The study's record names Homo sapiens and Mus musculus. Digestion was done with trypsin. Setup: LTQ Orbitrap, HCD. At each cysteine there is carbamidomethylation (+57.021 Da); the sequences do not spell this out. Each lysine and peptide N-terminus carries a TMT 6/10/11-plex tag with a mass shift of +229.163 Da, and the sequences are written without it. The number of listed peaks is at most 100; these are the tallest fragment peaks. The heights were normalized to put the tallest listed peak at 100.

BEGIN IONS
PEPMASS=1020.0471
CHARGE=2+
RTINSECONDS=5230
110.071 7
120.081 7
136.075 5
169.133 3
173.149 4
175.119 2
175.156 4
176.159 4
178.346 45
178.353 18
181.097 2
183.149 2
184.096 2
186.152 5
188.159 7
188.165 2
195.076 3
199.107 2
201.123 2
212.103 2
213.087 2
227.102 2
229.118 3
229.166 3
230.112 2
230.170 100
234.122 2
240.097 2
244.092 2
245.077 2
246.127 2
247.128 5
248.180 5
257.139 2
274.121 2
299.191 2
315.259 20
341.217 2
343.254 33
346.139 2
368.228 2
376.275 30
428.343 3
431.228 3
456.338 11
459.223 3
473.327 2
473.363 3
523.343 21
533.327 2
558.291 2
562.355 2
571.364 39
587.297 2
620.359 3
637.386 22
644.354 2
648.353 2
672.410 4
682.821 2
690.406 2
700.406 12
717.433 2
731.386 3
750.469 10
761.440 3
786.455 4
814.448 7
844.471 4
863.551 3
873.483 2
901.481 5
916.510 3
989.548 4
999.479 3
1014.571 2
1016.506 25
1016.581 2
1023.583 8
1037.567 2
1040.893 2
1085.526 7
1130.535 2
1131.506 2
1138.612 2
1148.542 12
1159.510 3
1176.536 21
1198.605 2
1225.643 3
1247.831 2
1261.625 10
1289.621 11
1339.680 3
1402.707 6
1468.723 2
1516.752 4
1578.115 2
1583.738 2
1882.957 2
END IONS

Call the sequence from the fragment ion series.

The precursor has m/z 1020.0471 and charge 2+, which gives a neutral mass of 2038.080 Da.

y ions: C-terminus first, starting mass water plus a proton (19.018):
y1 376.275: +357.257 = K(+229.16)
y2 523.343: +147.068 = F
y3 637.386: +114.043 = N
y4 750.469: +113.083 = L/I
y5 863.551: +113.082 = L/I
y6 1023.583: +160.032 = C(+57.02)
y7 1138.612: +115.029 = D
y8 1225.643: +87.031 = S
y9 1339.680: +114.037 = N
y10 1468.723: +129.043 = E
What is left from the last y ion to MH+: 570.36 = a gap, left open

b-ion ladder, read starting at the N-terminus, from a single proton (1.007):
b1 343.254: +342.247 = L/I with the terminal +229.16
b2 456.338: +113.084 = L/I
b3 571.364: +115.026 = D
b4 700.406: +129.042 = E
b5 814.448: +114.042 = N
b6 901.481: +87.033 = S
b7 1016.506: +115.025 = D
b8 1176.536: +160.030 = C(+57.02)
b9 1289.621: +113.085 = L/I
b10 1402.707: +113.086 = L/I
b11 1516.752: +114.045 = N
End of the b ladder to MH+ - H2O: 504.32 = possibly F + K(+229.16)

LLDENSDCLINFK is the matched peptide, and its calculated mass is 2038.081 Da. Telling L from I takes more than these masses.

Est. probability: 0.99
Peak labels: 376.275 -> y1+ +K, 523.343 -> y2+ +F, 637.386 -> y3+ +N, 750.469 -> y4+ +I, 863.551 -> y5+ +L, 1023.583 -> y6+ +C, 1138.612 -> y7+ +D, 1225.643 -> y8+ +S, 1339.680 -> y9+ +N, 1468.723 -> y10+ +E, 343.254 -> b1+ +L, 456.338 -> b2+ +L, 571.364 -> b3+ +D, 700.406 -> b4+ +E, 814.448 -> b5+ +N, 901.481 -> b6+ +S, 1016.506 -> b7+ +D, 1176.536 -> b8+ +C, 1289.621 -> b9+ +L, 1402.707 -> b10+ +I, 1516.752 -> b11+ +N, 620.359 -> y3-NH3+, 999.479 -> b7-NH3+, 1159.510 -> b8-NH3+, 315.259 -> a1+, 428.343 -> a2+, 672.410 -> a4+, 786.455 -> a5+, 873.483 -> a6+, 1148.542 -> a8+, 1261.625 -> a9+, 201.123 -> internal LD-CO, 229.118 -> internal LD, 244.092 -> internal EN, 245.077 -> internal DE, 246.127 -> internal CL-CO, 274.121 -> internal CL, 341.217 -> internal LIN, 120.081 -> Imm-F, 230.170 -> tag ion